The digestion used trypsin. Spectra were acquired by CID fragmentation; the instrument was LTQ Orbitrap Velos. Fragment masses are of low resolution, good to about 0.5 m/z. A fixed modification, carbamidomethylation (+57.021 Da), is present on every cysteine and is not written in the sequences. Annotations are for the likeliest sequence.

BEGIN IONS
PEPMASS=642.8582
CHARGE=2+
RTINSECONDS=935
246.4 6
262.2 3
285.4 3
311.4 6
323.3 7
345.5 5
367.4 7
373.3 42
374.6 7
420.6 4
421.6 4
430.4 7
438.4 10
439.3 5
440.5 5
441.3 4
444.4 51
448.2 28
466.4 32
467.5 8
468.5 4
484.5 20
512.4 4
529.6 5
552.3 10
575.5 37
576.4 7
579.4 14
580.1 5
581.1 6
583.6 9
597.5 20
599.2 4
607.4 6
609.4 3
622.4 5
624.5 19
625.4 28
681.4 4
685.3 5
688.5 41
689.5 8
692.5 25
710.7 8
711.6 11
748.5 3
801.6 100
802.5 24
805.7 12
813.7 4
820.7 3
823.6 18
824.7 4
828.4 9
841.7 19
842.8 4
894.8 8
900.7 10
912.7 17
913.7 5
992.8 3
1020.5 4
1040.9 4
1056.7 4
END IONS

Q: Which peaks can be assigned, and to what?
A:
y7+	801.6
y4+	444.4
y3+	373.3
y6+	688.5
y5+	575.5
b5-H2O+	466.4
b7-H2O+	692.5
y7+ 13C	802.5
b6+	597.5
b5+	484.5
b8+	841.7
b8-H2O+	823.6
b9+	912.7
b6-H2O+	579.4
y8+	900.7
y6+ 13C	689.5
b5-H2O+ 13C	467.5
b4-H2O+	367.4
y5+ 13C	576.4
b9+ 13C	913.7
b8-H2O+ 13C	824.7
b8+ 13C	842.8

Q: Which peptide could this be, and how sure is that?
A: EGPTVLIMAPTR
Est. probability: 0.99

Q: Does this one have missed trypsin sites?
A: None.